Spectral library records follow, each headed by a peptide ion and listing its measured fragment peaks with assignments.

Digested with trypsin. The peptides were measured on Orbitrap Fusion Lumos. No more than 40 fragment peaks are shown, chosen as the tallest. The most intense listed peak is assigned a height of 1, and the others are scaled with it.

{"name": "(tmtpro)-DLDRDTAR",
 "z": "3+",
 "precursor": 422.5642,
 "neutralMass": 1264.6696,
 "peakList": [[158.092, 0.12, "y1-NH3"], [175.119, 0.45, "y1"], [226.812, 0.05], [226.828, 0.11], [246.156, 0.09, "y2"], [255.108, 0.05], [280.145, 0.04], [301.156, 0.09, "y5-NH3²⁺"], [303.177, 0.04], [309.669, 0.72, "y5²⁺"], [347.203, 0.59, "y3"], [358.669, 0.05, "y6-NH3²⁺"], [367.182, 0.06, "y6²⁺"], [402.882, 0.06], [420.241, 0.69, "b1"], [444.220, 0.09, "y4-H2O"], [460.244, 0.11, "b5²⁺"], [462.230, 0.33, "y4"], [496.769, 0.08], [533.325, 0.12, "b2"], [544.261, 0.31], [552.773, 0.66], [553.273, 1.00], [555.281, 0.30], [601.302, 0.21, "y5-NH3"], [648.352, 0.18, "b3"], [672.328, 0.07], [690.342, 0.05], [699.305, 0.05], [716.331, 0.37, "y6-NH3"], [758.344, 0.05], [759.346, 0.09], [786.414, 0.06], [829.416, 0.18, "y7-NH3"], [901.437, 0.04], [902.434, 0.06], [931.431, 0.06], [944.441, 0.15], [948.447, 0.05], [949.440, 0.06]]}
P(correct): 99%

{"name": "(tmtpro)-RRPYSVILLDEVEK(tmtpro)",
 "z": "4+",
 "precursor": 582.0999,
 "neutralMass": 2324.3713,
 "peakList": [[201.123, 0.03, "internal LD-CO"], [226.822, 0.16], [229.118, 0.05, "internal LD"], [233.180, 0.03], [245.076, 0.04, "internal DE"], [281.679, 0.09, "y2-H2O²⁺"], [305.214, 0.08, "tag ion"], [348.257, 0.03], [383.580, 0.03], [388.288, 0.06], [392.912, 0.04, "b7³⁺"], [393.244, 0.05, "b7³⁺ isotope"], [418.299, 0.03], [430.605, 0.09, "b8³⁺"], [450.317, 0.04], [451.319, 0.53, "y1"], [506.642, 0.34, "b10³⁺"], [532.321, 0.09, "b6²⁺"], [562.351, 0.14, "y2-H2O"], [574.864, 0.11], [580.361, 0.56, "y2"], [588.862, 0.24, "b7²⁺"], [631.406, 0.14], [636.890, 0.07, "b8-NH3²⁺"], [645.404, 0.34, "b8²⁺"], [679.434, 0.06, "y3"], [687.946, 0.04], [688.448, 0.04], [693.389, 0.10], [701.946, 0.12, "b9²⁺"], [710.459, 0.04], [723.467, 0.05], [750.945, 0.13, "b10-NH3²⁺"], [759.459, 1.00, "b10²⁺"], [792.460, 0.06], [809.983, 0.12], [814.973, 0.03, "b11-H2O²⁺"], [815.470, 0.10, "b11-NH3²⁺"], [823.980, 0.36, "b11²⁺"], [1035.548, 0.03]]}
P(correct): 99%

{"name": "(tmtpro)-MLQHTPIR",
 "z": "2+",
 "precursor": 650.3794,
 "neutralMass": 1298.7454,
 "peakList": [[110.071, 0.05, "immonium H"], [175.119, 0.07, "y1"], [226.826, 0.10], [232.177, 0.02], [233.179, 0.04], [368.228, 0.05, "y3-NH3"], [376.251, 0.04], [385.255, 0.05, "y3"], [407.731, 0.03, "b4²⁺"], [436.255, 0.05, "b1"], [442.269, 0.04], [458.257, 0.03, "b5²⁺"], [549.340, 0.04, "b2"], [563.337, 0.02], [576.366, 0.02], [611.347, 0.02], [623.361, 0.02, "y5"], [628.366, 0.05], [641.381, 0.04], [641.880, 0.08], [677.396, 0.07, "b3"], [746.471, 0.04], [755.363, 0.02], [814.455, 0.05, "b4"], [864.503, 0.04, "y7"], [884.534, 0.02], [915.507, 0.03, "b5"], [924.541, 0.05], [995.569, 0.03], [1067.604, 0.06], [1094.591, 0.03], [1095.593, 0.04], [1121.609, 0.10], [1122.610, 0.11], [1137.646, 0.06], [1138.637, 0.61], [1139.631, 1.00], [1143.633, 0.15], [1167.615, 0.05], [1168.628, 0.06]]}
P(correct): 99%

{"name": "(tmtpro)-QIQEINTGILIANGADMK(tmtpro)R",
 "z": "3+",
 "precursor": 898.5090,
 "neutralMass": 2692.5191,
 "peakList": [[175.118, 0.24, "y1"], [226.816, 0.46], [226.832, 0.17], [305.214, 0.15, "tag ion"], [369.734, 0.19, "y3²⁺"], [402.231, 0.17], [433.272, 0.54, "b1"], [491.276, 1.00, "y6²⁺"], [546.355, 0.32, "b2"], [548.790, 0.14], [549.292, 0.17], [557.314, 0.13], [557.815, 0.28], [566.822, 0.15], [585.825, 0.22], [586.324, 0.37], [674.414, 0.28, "b3"], [738.460, 0.26, "y3"], [786.469, 0.33], [803.457, 0.53, "b4"], [821.409, 0.23], [822.407, 0.25], [893.504, 0.16], [916.542, 0.40, "b5"], [981.545, 0.57, "y6"], [1030.584, 0.15, "b6"], [1096.572, 0.30], [1132.631, 0.12], [1167.610, 0.40], [1188.655, 0.25, "b8"], [1259.681, 0.26], [1267.691, 0.17], [1268.192, 0.49], [1268.692, 0.84], [1280.697, 0.19], [1281.698, 0.21], [1301.738, 0.14, "b9"], [1302.739, 0.18, "b9 isotope"], [1393.787, 0.17], [1714.973, 0.13]]}
P(correct): 99%

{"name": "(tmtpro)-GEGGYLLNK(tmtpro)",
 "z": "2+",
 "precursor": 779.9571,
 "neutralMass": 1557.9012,
 "peakList": [[226.822, 0.12], [230.170, 0.04], [232.177, 0.08], [233.180, 0.12], [305.214, 0.14, "tag ion"], [362.235, 0.08, "b1"], [388.287, 0.09], [451.319, 0.24, "y1"], [463.283, 0.04, "a2"], [491.277, 0.15, "b2"], [548.293, 0.04], [565.362, 0.31, "y2"], [605.321, 0.10, "b4"], [678.446, 0.25, "y3"], [740.388, 0.11, "a5"], [768.383, 0.35, "b5"], [770.951, 0.06, "parent-H2O²⁺"], [771.445, 0.08, "parent-NH3²⁺"], [791.529, 0.15, "y4"], [853.472, 0.07, "a6"], [881.468, 0.40, "b6"], [908.497, 0.03], [954.595, 0.04, "y5"], [966.562, 0.04, "a7"], [994.551, 0.30, "b7"], [1011.614, 0.05, "y6"], [1068.636, 0.11, "y7"], [1108.594, 0.19, "b8"], [1109.583, 0.10], [1126.601, 0.08], [1197.677, 0.04, "y8"], [1238.639, 0.04], [1254.700, 0.09], [1326.731, 0.08], [1379.758, 0.04], [1380.750, 0.12], [1381.749, 0.13], [1397.771, 0.59], [1398.771, 1.00], [1402.782, 0.28]]}
P(correct): 99%